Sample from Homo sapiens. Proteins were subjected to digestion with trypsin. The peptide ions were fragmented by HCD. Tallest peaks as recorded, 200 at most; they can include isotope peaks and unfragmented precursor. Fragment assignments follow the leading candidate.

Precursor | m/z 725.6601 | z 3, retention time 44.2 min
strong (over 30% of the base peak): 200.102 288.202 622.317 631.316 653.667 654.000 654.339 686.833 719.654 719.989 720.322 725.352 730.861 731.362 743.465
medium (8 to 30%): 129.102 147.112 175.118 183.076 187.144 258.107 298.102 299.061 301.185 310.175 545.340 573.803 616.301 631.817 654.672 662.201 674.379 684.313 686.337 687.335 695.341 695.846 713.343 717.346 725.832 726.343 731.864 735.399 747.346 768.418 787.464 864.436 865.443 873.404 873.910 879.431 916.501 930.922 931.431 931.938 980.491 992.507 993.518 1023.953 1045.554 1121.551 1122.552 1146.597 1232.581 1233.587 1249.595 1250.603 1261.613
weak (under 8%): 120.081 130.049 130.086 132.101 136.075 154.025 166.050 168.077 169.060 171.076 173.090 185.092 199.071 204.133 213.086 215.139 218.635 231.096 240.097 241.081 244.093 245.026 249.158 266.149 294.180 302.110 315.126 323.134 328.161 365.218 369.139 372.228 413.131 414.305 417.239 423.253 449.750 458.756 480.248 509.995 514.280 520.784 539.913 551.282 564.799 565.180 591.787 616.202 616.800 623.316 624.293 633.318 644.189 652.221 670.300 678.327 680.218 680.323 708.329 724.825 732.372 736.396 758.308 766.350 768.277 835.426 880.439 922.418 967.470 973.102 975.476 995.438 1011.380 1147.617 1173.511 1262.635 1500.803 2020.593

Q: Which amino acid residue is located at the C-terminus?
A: Arginine, symbol R.

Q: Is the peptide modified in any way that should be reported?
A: Yes, this peptide carries cyclisation to pyroglutamate on the N-terminus.

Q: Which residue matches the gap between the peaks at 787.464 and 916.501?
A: Measured gap 129.037 versus residue mass 129.043: a match to glutamate (E).

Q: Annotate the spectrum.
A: y1 +R (175.12) | y2 +I (288.20) | y3 +E (417.24) | y4 +K (545.34) | y5 +E (674.38) | y6 +L (787.46) | y7 +E (916.50) | y7++ (458.76) | y8 +E (1045.55) | y9 +T (1146.60) | y9++ (573.80) | y10 +D (1261.61) | y10++ (631.32) | y11++ +Q (695.34) | y12++ +A (730.86) | b2 +(pyro)-QG (169.06) | b3 +E (298.10) | b4 +D (413.13) | y7-H2O++ (449.75) | y8-H2O++ (514.28) | y9-H2O++ (564.80) | y10-H2O++ (622.32) | y11-H2O++ (686.34) | y11-NH3++ (686.83) | y15-NH3++ (873.40) | y16-NH3++ (930.92) | y17-NH3++ (995.44) | y18-NH3++ (1023.95) | b8-H2O (768.28) | precursor-H2O+++ (719.65) | TA internal (173.09) | AQ internal (200.10) | TE-H2O internal (213.09) | TE internal (231.10) | QD internal (244.09) | AQD internal (315.13) | y10++ M+1 (631.82) | y11-NH3++ M+1 (687.34) | y11++ M+1 (695.85) | precursor-H2O+++ M+1 (719.99) | precursor-H2O+++ M+2 (720.32) | y12++ M+1 (731.36) | y12++ M+2 (731.86) | y12++ M+3 (732.37) | y15-NH3++ M+1 (873.91) | y16-NH3++ M+1 (931.43) | y16-NH3++ M+2 (931.94)

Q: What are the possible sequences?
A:
#1 (pyro)-QGEDNSTAQDTEELEKEIR (confident, 99%)

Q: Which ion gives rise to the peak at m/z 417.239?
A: The ion y3 accounts for m/z 417.239: the last 3 residues (EIR), charge 1+.